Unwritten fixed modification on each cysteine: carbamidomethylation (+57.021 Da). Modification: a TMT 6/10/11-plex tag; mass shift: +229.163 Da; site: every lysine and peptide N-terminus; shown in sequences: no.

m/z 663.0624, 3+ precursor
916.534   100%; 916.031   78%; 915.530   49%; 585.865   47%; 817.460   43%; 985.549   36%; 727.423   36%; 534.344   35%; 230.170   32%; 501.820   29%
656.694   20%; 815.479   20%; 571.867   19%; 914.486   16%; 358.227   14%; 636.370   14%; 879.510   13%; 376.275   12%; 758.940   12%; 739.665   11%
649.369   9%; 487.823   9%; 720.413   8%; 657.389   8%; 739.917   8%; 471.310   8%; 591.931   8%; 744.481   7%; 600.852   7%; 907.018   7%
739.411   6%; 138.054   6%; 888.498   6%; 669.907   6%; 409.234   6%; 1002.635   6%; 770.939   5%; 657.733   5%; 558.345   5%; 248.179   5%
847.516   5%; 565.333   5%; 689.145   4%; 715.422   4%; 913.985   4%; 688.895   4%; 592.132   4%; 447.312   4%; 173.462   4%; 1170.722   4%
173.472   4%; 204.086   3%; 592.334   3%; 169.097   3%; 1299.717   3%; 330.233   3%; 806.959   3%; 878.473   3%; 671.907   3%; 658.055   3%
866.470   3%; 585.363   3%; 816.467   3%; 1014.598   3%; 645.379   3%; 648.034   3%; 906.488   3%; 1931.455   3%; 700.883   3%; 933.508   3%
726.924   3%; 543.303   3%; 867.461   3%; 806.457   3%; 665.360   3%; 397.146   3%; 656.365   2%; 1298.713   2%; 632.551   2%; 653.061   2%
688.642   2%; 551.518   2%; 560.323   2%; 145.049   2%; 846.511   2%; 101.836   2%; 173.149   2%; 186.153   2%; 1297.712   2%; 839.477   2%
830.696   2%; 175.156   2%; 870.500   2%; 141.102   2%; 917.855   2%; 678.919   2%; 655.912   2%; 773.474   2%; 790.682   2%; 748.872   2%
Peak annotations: 376.275 is y1, 447.312 is y2, 534.344 is y3, 649.369 is y4, 720.413 is y5, 817.460 is y6, 409.234 is y6++, 888.498 is y7, 985.549 is y8, 671.907 is y9++, 715.422 is y10++, 758.940 is y11++, 815.479 is y12++, 358.227 is b1, 471.310 is b2, 558.345 is b3, 645.379 is b4, 1002.635 is b5, 501.820 is b5++, 1170.722 is b7, 585.865 is b7++, 669.907 is b9++, 727.423 is b10++, 770.939 is b11++, 806.457 is b12++, 330.233 is a1, 657.389 is precursor-NH3+++, 141.102 is int(PA-CO), 169.097 is int(PA), 230.170 is cleaved tag, 806.959 is b12++ isotope
Assignment: QLSSKPAPADSAK [99%]
Modifications: only the fixed ones
Molecular formula: C79[13C]12H154N19[15N]3O26
Calculated mass: 1986.1718 Da
Explained intensity: 44%
Bond coverage: 12 of 12
Protein: Uncharacterized protein (CTHT_0034390, G0S669)
Precursor neutral mass: 1986.165 Da
Peptide ends: one end was not made by the enzyme
Stretches of unproven order: none

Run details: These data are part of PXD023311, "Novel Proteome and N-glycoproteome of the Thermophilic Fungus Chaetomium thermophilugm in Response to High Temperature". The sample comes from Thermochaetoides thermophila. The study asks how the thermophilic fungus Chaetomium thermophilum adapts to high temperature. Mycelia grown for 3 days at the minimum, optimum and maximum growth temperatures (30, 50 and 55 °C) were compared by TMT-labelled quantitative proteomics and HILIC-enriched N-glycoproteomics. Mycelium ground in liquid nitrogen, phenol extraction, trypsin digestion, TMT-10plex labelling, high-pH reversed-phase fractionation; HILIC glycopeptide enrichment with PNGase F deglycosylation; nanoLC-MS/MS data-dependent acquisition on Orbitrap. Sample details: strain: CGMCC 3.17990; material: mycelium; medium: CCM medium; time: 3 days growth; temperature: 30, 50 and 55 °C mixed in one TMT set; fraction: 12. Cleaved with trypsin. Fragmentation by HCD; spectra measured on Q Exactive Plus.